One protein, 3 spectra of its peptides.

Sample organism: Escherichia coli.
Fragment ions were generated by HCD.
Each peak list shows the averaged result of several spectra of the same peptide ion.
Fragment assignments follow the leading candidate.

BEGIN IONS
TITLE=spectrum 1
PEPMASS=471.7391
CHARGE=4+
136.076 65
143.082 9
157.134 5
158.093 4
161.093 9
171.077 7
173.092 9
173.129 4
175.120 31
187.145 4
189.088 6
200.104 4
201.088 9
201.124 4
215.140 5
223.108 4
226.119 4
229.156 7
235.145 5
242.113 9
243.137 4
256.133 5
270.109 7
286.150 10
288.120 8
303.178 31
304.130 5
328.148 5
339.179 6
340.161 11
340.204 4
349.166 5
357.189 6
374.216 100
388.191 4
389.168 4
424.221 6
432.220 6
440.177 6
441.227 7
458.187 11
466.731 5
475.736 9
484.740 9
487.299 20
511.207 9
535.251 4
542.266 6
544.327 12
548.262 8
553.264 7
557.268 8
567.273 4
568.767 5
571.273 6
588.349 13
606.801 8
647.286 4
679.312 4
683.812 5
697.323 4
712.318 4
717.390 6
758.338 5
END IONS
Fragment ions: y1 175.120 | y2 303.178 | y3 374.216 | y4 487.299 | y5 588.349 | y6 717.390 | b2 189.088 | b4 389.168 | y1-NH3 158.093 | y2-NH3 286.150 | y3-NH3 357.189 | b2-H2O 171.077 | b3-H2O 242.113 | b5-H2O 458.187 | b6-H2O 571.273 | a2 161.093 | internal TA 173.092 | internal SI-CO 173.129 | internal TL-CO 187.145 | internal AQ 200.104 | internal AE 201.088 | internal SI 201.124 | internal TL 215.140 | internal LE 243.137 | internal AES-H2O 270.109 | internal AES 288.120 | immonium Y 136.076
Interpretation: STAESIVY[+44.9851]SALETLAQR
Estimated probability: 99%

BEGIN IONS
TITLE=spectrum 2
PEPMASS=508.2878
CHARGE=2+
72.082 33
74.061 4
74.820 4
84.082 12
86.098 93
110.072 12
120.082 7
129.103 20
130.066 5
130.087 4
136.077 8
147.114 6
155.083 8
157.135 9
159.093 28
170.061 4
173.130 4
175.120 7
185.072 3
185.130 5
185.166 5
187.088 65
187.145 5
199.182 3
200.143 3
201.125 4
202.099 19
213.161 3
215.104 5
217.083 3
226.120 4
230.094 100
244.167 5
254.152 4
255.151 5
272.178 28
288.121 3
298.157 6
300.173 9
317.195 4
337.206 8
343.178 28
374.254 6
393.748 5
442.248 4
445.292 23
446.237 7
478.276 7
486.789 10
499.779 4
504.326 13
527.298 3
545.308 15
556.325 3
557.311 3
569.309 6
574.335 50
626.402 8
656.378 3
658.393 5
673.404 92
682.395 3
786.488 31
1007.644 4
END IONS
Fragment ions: y1 147.114 | y3 374.254 | y4 445.292 | y5 574.335 | y6 673.404 | y6^2 337.206 | y7 786.488 | y7^2 393.748 | b1 230.094 | b2 343.178 | b3 442.248 | y1-H2O 129.103 | y1-NH3 130.087 | y5-H2O 556.325 | y5-NH3 557.311 | y6-NH3 656.378 | a1 202.099 | p-NH3^2 499.779 | internal IV-CO 185.166 | internal IV 213.161 | immonium V 72.082 | immonium K-NH3 84.082 | immonium L/I 86.098 | immonium W 159.093
Interpretation: [+43.0058]-WIVEAARK
Estimated probability: 99%

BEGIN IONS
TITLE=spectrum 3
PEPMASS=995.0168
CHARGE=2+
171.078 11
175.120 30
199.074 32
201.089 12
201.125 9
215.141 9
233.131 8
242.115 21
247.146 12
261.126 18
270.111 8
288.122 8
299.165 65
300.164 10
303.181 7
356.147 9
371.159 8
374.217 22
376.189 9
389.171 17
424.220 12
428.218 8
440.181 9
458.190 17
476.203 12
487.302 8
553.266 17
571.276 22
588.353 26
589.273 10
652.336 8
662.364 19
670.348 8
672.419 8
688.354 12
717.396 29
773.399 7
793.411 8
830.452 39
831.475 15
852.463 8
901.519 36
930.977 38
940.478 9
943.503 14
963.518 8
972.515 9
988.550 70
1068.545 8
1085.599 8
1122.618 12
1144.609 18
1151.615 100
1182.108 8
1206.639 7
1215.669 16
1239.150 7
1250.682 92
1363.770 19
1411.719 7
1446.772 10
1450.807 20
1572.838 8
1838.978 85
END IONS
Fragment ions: y1 175.120 | y2 303.181 | y3 374.217 | y4 487.302 | y5 588.353 | y6 717.396 | y8 901.519 | y9 988.550 | y10 1151.615 | y11 1250.682 | y12 1363.770 | y13 1450.807 | y17^2 930.977 | internal SI 201.125 | internal TL 215.141
Interpretation: KSTAESIVYSALETLAQR + a sodium ion in place of a proton (+21.982 Da) (site open)
Estimated probability: 99%

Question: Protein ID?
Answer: Small ribosomal subunit protein uS7 (rpsG, P02359).

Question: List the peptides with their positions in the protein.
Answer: KSTAESIVYSALETLAQR (36-53), STAESIVYSALETLAQR (37-53), WIVEAARK (103-110).

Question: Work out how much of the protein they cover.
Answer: Of 179 residues, they cover 26 (15%).